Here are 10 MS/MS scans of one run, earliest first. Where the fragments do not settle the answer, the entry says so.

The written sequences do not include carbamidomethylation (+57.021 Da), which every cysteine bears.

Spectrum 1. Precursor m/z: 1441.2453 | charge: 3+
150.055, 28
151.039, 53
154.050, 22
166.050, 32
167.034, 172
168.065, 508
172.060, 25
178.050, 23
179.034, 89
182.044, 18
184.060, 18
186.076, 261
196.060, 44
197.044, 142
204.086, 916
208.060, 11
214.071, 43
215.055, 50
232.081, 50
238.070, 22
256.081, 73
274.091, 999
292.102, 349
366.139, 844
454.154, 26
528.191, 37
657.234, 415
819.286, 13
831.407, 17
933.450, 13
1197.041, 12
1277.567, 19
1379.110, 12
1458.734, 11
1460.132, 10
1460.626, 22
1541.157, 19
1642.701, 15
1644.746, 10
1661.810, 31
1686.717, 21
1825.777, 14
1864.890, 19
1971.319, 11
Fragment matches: none
Proposed peptides: unassigned

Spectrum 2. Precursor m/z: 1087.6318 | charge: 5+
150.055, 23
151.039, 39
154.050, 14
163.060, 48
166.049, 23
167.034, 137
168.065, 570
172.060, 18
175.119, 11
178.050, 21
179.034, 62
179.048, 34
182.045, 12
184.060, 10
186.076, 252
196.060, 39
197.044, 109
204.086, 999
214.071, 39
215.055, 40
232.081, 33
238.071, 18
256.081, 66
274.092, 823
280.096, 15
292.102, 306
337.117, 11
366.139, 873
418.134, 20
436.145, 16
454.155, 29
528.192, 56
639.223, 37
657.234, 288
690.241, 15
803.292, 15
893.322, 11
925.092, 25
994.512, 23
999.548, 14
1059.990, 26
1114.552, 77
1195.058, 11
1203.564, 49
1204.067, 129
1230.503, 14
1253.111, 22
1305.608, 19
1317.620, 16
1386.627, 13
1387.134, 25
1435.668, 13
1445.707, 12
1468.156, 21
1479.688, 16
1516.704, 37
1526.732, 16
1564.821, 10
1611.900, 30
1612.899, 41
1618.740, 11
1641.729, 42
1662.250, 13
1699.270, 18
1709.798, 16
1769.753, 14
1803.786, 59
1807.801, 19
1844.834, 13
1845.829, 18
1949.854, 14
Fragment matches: none
Proposed peptides: not identified

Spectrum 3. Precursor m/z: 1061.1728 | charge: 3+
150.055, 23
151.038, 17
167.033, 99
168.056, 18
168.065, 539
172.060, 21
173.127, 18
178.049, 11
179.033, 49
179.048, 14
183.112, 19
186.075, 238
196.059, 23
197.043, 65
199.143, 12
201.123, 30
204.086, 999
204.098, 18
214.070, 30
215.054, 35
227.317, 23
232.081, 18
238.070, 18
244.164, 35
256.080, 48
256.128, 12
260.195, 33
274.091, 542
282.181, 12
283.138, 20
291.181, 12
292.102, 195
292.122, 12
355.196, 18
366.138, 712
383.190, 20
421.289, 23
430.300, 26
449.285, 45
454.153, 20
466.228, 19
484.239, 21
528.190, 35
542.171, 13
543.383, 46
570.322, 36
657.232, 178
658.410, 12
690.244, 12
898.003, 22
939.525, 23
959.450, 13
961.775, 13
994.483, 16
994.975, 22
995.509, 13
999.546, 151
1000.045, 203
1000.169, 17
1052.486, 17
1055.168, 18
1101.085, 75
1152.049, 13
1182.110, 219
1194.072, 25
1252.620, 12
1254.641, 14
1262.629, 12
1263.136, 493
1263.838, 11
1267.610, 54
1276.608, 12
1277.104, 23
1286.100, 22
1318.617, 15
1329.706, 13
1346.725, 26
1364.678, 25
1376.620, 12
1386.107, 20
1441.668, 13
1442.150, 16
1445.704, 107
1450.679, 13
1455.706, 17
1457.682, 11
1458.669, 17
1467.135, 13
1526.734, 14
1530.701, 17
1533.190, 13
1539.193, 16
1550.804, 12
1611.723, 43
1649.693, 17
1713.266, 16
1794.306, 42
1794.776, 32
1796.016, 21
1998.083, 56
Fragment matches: y2 +IK (260.20), y4 +GL (430.30), y5 +I (543.38), y6 +D (658.41), y12 (1346.73), b2 +VV (199.14), b4 +LH (449.29), b11 (1252.62), y12-NH3 (1329.71), a4 (421.29), HexNAc-2H2O (168.07), HexNAc-H2O (186.08), HexNAc (204.09), NeuAc-H2O (274.09), NeuAc (292.10), HexHexNAc (366.14), Hex2HexNAc (528.19), HexHexNAcNeuAc (657.23), Y0^2 (898.00), Y1^2 (999.55), Y2^2 (1101.09), Y3^2 (1182.11), Y4^2 (1263.14), Y1 (1998.08), Y1^2 M+1 (1000.05)
Proposed peptides:
1. VVLHPN[+1386.4920]YSQVDIGLIK, probability 90%
Theoretical neutral mass: 3180.4960 Da
Residues the ladder does not order: L3-H4, P5-V10, G13-L14, I15-K16

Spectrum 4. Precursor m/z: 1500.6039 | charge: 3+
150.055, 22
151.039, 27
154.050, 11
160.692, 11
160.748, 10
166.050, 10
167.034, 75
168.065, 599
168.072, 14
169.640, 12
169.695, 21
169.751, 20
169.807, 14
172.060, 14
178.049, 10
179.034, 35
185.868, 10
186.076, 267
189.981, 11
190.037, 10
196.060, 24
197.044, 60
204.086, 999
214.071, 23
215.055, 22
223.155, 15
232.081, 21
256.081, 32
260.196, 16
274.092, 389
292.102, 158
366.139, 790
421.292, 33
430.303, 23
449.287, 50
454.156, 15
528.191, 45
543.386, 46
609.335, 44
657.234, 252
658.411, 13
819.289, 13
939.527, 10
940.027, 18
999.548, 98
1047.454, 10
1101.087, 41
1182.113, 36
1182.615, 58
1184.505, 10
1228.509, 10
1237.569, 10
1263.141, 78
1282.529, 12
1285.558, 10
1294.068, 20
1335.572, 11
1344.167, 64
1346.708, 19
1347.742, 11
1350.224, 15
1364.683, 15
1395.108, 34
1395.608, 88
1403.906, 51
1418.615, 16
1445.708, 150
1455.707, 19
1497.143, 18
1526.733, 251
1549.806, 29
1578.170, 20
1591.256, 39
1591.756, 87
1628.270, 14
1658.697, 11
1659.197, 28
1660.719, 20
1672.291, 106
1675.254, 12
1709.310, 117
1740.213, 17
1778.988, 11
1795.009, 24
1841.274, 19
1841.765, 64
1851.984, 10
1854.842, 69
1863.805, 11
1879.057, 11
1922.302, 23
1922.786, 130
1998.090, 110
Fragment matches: y5 (609.34), y8 +CYD (1047.45), y9 +H (1184.51), y11 +SF (1418.62), HexNAc-2H2O (168.07), HexNAc-H2O (186.08), HexNAc (204.09), NeuAc-H2O (274.09), NeuAc (292.10), HexHexNAc (366.14), Hex2HexNAc (528.19), HexHexNAcNeuAc (657.23), Y1^2 (1395.11), Y4^2 (1658.70), Y1^2 M+1 (1395.61), Y4^2 M+1 (1659.20)
Proposed peptides:
1. SPYYN[+1913.6770]VSDEISFHCYDGYTLR, probability 90%
Theoretical neutral mass: 4498.7939 Da
Residues the ladder does not order: S1-I10, S11-F12, C14-D16, G17-R21

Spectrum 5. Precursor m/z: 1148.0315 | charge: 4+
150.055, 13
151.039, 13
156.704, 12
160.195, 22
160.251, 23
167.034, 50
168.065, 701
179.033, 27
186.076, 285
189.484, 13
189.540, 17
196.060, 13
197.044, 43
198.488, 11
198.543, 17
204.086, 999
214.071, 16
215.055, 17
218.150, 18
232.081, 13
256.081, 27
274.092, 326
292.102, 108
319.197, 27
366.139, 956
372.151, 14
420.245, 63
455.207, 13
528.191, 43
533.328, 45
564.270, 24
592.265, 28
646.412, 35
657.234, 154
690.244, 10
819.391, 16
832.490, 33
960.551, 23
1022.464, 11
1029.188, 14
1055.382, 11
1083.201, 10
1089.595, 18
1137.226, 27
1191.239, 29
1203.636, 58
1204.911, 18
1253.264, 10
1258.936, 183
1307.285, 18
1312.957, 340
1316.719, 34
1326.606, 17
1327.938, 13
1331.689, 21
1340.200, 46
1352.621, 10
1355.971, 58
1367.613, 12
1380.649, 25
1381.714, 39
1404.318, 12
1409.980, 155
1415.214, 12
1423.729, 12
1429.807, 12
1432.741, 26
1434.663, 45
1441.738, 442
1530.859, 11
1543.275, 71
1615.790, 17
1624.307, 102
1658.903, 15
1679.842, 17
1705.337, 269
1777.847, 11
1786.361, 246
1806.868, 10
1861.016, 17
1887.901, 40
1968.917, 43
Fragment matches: y2 +AK (218.15), y3 +T (319.20), y4 +T (420.25), y5 +L (533.33), y6 +L (646.41), y7 +W (832.49), y8 +Q (960.55), y9 +E (1089.60), y10 +N (1203.64), y11 +I (1316.72), y12 +L (1429.81), y13 +T (1530.86), y15 +GA (1658.90), y17 +TT (1861.02), b4 (455.21), b5 +H (592.27), b7 +NL (819.39), a5 (564.27), HexNAc-2H2O (168.07), HexNAc-H2O (186.08), HexNAc (204.09), HexHexNAc (366.14), Hex2HexNAc (528.19), Y2^3 (1029.19), Y3^3 (1083.20), Y4^3 (1137.23), Y5^3 (1191.24), Y0^2 (1340.20), Y1^2 (1441.74), Y2^2 (1543.28), Y3^2 (1624.31), Y4^2 (1705.34), Y5^2 (1786.36), int(NEQ) (372.15)
Proposed peptides:
1. MVSHHNLTTGATLINEQWLLTTAK, glycosylated (about 1908 Da of glycan, composition uncertain), taking the precursor as the M+2 isotope peak, probability 90%

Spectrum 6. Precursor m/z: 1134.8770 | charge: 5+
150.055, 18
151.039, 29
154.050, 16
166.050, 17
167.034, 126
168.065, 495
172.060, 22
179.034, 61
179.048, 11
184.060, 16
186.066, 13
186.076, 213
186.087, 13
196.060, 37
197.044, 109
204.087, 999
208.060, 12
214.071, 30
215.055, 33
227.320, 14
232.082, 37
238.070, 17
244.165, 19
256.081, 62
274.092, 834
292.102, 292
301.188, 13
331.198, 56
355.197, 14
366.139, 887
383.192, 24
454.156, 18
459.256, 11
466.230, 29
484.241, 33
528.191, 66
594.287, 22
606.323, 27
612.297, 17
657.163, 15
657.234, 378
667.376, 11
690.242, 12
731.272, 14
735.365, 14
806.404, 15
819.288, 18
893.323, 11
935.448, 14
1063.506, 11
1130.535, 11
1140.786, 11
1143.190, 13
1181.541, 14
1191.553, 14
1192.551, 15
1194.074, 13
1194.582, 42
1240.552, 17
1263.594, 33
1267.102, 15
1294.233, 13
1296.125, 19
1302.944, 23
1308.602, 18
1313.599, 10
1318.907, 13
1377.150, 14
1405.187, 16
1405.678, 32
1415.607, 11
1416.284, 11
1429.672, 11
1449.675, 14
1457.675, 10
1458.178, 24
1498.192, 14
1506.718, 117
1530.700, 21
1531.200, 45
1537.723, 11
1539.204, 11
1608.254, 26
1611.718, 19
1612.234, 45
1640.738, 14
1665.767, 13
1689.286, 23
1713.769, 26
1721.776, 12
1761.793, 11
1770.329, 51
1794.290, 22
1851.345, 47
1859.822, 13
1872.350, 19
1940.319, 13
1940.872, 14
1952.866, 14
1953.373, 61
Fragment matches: y2 +PK (244.17), y3 +S (331.20), y4 +Q (459.26), y5 +F (606.32), y6 +E (735.37), y7 +A (806.40), y8 +E (935.45), y9 +Q (1063.51), y10 +E (1192.55), y11 +A (1263.59), y13 +SV (1449.68), y15 +ES (1665.77), b6 (667.38), HexNAc-2H2O (168.07), HexNAc-H2O (186.08), HexNAc (204.09), NeuAc-H2O (274.09), NeuAc (292.10), HexHexNAc (366.14), Hex2HexNAc (528.19), HexHexNAcNeuAc (657.23), Y0^2 (1405.19), Y1^2 (1506.72), Y2^2 (1608.25), Y3^2 (1689.29), Y4^2 (1770.33), Y5^2 (1851.35), Y0^2 M+1 (1405.68)
Proposed peptides:
1. LPTQN[+2861.0001]ITFQTESSVAEQEAEFQSPK, probability 90%
Theoretical neutral mass: 5669.3454 Da
Residues the ladder does not order: L1-I6, T7-T10, E11-S12, S13-V14, P24-K25

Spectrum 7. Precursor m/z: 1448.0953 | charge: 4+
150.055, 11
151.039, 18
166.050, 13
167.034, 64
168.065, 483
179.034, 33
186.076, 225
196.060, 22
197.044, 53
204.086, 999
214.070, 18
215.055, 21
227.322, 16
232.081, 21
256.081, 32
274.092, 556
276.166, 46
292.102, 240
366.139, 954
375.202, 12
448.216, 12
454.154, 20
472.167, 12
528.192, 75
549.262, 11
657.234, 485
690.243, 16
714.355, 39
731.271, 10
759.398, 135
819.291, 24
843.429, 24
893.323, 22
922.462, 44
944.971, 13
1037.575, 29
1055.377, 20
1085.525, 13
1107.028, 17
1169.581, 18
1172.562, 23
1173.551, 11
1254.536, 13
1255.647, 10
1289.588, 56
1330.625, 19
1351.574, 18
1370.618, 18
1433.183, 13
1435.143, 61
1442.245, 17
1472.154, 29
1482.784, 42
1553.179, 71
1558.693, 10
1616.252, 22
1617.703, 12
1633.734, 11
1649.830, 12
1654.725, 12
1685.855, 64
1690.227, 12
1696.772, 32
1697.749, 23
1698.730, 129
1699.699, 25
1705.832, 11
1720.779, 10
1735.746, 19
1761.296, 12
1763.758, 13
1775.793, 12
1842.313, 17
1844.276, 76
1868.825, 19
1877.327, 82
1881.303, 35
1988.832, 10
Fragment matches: none
Proposed peptides: not identified

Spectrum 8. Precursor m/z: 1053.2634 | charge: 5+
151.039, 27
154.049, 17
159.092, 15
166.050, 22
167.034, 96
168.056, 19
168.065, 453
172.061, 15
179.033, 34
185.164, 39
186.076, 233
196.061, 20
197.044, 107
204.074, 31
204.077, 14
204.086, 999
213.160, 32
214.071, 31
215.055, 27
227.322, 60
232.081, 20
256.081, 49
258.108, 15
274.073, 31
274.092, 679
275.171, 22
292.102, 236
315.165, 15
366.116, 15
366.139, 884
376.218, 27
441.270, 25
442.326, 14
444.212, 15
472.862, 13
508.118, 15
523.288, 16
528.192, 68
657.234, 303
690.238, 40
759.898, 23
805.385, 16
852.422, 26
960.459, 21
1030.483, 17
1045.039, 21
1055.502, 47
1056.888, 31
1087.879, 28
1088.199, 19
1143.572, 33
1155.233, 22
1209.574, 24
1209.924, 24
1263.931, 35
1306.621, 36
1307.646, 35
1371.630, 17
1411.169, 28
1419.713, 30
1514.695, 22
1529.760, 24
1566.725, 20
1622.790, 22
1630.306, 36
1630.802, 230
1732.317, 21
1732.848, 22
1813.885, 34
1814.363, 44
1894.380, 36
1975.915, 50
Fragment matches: y3 +GAK (275.17), y4 +T (376.22), y5 +F (523.29), y9 (852.42), b2 +IV (213.16), b4 +LD (441.27), b10 (1030.48), b11 +I (1143.57), b12 +Y (1306.62), b13 +L (1419.71), a2 (185.16), HexNAc-2H2O (168.07), HexNAc-H2O (186.08), HexNAc (204.09), NeuAc-H2O (274.09), NeuAc (292.10), HexHexNAc (366.14), Hex2HexNAc (528.19), HexHexNAcNeuAc (657.23), Y2^3 (1155.23), Y1^2 (1630.80), Y2^2 (1732.32), Y4^2 (1894.38)
Proposed peptides:
1. IVLDPSGSM[+15.9949]NIYLVLDGSDSIGASNFTGAK plus an N-glycan near 2205 Da; its composition is open, probability 90%

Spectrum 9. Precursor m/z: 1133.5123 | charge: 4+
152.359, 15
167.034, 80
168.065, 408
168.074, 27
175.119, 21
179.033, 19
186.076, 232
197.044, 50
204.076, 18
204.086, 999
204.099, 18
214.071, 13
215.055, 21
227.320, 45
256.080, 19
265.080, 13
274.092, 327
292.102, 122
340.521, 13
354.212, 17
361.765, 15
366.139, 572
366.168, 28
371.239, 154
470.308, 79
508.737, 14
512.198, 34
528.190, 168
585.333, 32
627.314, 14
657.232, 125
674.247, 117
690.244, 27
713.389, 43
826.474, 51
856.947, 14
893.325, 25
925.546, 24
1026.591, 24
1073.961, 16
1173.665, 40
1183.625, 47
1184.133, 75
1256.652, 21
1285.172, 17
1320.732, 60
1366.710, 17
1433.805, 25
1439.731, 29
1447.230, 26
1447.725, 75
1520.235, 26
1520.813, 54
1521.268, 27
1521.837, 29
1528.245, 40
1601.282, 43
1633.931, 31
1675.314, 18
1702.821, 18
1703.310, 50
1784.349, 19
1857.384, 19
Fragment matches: y1 +R (175.12), y3 +PV (371.24), y4 +V (470.31), y5 +D (585.33), y6 +Q (713.39), y7 +L (826.47), y8 +V (925.55), y9 +T (1026.59), y10 +F (1173.67), y11 +F (1320.73), y12 +L (1433.81), y14 +LS (1633.93), y3-NH3 (354.21), HexNAc-2H2O (168.07), HexNAc-H2O (186.08), HexNAc (204.09), NeuAc-H2O (274.09), NeuAc (292.10), HexHexNAc (366.14), HexHexNAcFuc (512.20), Hex2HexNAc (528.19), HexHexNAcNeuAc (657.23), Y1^2 (1183.63), Y1+Fuc^2 (1256.65), Y2^2 (1285.17), Y4^2 (1447.23), Y5^2 (1528.25), Y1^2 M+1 (1184.13), Y4^2 M+1 (1447.73)
Proposed peptides:
1. VSNQTLSLFFTVLQDVPVR, glycosylated (about 2368 Da of glycan, composition uncertain), probability 90%

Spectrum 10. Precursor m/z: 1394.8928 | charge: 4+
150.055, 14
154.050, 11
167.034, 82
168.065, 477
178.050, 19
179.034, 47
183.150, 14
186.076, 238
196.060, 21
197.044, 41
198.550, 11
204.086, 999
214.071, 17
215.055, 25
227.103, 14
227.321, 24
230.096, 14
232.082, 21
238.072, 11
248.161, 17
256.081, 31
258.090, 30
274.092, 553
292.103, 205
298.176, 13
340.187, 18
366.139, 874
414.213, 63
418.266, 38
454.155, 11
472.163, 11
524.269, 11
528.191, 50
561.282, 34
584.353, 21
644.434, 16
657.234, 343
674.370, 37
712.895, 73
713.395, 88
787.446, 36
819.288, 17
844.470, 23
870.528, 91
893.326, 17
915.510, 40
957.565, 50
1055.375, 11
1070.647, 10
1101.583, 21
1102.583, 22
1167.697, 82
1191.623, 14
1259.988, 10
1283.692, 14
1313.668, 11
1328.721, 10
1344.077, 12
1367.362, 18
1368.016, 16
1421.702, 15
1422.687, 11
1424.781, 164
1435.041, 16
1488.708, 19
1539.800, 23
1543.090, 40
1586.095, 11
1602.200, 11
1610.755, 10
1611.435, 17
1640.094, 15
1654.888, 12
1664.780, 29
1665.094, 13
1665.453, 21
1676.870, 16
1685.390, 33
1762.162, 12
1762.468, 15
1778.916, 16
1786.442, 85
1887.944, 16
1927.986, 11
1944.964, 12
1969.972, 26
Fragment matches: none
Proposed peptides: none found

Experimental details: Digestion protease: trypsin. Which fragmentation method? HCD.